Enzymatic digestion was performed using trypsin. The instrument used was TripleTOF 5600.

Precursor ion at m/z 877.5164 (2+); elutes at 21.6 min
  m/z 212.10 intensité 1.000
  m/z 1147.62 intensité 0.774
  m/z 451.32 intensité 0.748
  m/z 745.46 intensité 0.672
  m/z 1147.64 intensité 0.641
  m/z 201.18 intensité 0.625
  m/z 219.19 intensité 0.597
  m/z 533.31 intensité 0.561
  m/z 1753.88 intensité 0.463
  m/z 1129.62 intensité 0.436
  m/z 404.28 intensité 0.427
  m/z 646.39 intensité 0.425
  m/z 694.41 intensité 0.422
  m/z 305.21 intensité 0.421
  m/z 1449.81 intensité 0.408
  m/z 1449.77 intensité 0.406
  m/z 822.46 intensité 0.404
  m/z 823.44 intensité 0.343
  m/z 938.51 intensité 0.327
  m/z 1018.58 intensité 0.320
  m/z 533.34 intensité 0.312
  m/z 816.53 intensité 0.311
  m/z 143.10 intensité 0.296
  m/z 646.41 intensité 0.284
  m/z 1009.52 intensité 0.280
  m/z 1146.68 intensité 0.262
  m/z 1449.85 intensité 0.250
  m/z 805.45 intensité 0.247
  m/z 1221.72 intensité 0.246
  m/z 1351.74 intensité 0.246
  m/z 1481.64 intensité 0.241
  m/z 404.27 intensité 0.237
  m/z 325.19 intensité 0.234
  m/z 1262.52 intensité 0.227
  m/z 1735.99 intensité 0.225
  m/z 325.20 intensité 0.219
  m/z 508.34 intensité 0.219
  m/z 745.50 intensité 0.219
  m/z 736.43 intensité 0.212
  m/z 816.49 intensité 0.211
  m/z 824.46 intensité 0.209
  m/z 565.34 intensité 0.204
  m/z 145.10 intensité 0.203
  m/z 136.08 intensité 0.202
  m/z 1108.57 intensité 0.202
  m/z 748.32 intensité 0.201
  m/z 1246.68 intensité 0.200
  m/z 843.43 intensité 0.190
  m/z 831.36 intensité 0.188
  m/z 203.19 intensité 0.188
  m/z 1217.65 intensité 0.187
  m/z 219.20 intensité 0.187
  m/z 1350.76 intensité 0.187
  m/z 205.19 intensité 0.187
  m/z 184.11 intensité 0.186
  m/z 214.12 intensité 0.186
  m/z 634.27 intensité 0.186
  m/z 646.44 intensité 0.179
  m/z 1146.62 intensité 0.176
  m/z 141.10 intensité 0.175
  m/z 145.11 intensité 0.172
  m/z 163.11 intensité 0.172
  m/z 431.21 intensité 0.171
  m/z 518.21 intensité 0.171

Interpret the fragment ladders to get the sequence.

The neutral mass of the precursor (m/z 877.5164, 2+) is 1753.018 Da.

For the y series, read from the C-terminus and start from water plus a proton (19.018):
y1 451.32: +432.30 = K(+304.21)
y2 508.34: +57.02 = G
y? 938.51: +430.17 = a gap (residues unknown)
Step from the last y ion to MH+: 815.52 = a gap (residues unknown)

b series (read from the N-terminus; start 1.007, a proton):
b1 404.28: +403.27 = V with the terminal +304.21
b2 533.31: +129.03 = E
b3 646.41: +113.10 = L/I
b4 745.46: +99.05 = V
b? 1246.68: +501.22 = a gap (residues unknown)
(MH+ - H2O) less the final b ion: 489.33 = a gap (could be G + K(+304.21), in either order)

Between the cleavages of b 745.46 and y 938.51, by the precursor mass: 71.06 = A

These steps get as far as (+304.21)-VELVA<430.17>GK(+304.21), leaving the gaps open. I and L are not distinguished.

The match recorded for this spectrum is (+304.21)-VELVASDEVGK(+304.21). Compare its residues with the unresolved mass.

430.17 = SDEV (calculated 430.170)
Its calculated mass is 1753.008 Da, and the precursor gives 1753.018.

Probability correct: 0.99
Assigned peaks:
- 1147.62: b8
- 451.32: y1
- 745.46: b4
- 533.31: b2
- 1129.62: b8-H2O
- 404.28: b1
- 938.51: y6
- 1018.58: b7
- 816.53: b5
- 646.41: b3
- 1221.72: y9
- 508.34: y2
- 1246.68: b9
- 1350.76: y10